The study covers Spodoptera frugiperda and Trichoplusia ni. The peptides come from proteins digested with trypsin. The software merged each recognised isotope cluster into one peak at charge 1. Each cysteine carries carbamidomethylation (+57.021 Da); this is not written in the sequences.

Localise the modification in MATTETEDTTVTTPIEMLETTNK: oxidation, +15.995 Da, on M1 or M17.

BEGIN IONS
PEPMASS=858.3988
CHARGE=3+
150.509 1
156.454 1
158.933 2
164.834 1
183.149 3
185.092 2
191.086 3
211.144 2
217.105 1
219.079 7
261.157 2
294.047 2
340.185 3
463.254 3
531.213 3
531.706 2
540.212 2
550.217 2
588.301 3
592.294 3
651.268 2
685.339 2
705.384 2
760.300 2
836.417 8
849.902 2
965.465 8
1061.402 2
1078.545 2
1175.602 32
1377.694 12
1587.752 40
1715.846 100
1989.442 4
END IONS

M1 carries the modification: M(+15.99)ATTETEDTTVTTPIEMLETTNK. It is M1, and not M17, that fits y_7 at 836.417, y_10 at 1175.602 and y_12 at 1377.694.

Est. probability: 99%
Peak assignments:
mz,ion
261.157,y_2
463.254,y_4
592.294,y_5
705.384,y_6
836.417,y_7
965.465,y_8
1078.545,y_9
1175.602,y_10
588.301,y_10++
1377.694,y_12
219.079,b_2
550.217,b_5
651.268,b_6
191.086,a_2
340.185,int(PIE)